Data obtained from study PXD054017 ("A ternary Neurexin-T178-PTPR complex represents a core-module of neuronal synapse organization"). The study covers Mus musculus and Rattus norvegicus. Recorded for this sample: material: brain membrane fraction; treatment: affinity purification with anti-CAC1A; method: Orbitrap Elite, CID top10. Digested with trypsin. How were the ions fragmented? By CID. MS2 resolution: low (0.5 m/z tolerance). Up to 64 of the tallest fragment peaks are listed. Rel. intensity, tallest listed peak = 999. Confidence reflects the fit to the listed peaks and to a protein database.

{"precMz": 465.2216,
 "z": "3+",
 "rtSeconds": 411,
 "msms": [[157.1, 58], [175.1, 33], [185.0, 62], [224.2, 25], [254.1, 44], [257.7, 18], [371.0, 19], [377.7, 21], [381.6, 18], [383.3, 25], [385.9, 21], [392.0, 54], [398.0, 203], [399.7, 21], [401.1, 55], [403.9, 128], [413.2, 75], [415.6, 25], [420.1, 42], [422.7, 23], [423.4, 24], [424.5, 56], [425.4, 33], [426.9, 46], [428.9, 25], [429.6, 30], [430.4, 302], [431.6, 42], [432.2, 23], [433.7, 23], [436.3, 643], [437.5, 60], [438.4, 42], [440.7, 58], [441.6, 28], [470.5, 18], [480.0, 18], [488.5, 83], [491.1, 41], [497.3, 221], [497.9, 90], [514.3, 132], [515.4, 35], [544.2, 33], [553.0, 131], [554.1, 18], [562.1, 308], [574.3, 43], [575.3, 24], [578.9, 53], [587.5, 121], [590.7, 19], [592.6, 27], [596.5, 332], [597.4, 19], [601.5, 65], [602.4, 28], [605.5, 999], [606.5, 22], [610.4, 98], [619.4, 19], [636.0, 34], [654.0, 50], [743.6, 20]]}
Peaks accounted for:
y1	175.1
b2	185.0
b3-H2O	254.1
y10-H2O+++	398.0
b4	401.1
y10+++	403.9
y3	413.2
y11+++	436.3
y8-H2O++ or y8-NH3++	488.5
y8++ or y4-NH3	497.3
y4	514.3
y4 isotope	515.4
y9-H2O++	553.0
y9++	562.1
y10-H2O++	596.5
y10++	605.5
b11++	610.4
Candidate: SPSEGREHTTHR
Estimated probability: 0.99
Modified residues: none
Calculated mass: 1392.6494 Da
Mass error: -4.6 ppm
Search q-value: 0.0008
Protein: Voltage-dependent P/Q-type calcium channel subunit alpha-1A (Cacna1a, P97445)
Position in protein: 2200-2211
Residues whose order the peaks leave open: G5-H8, T10-H11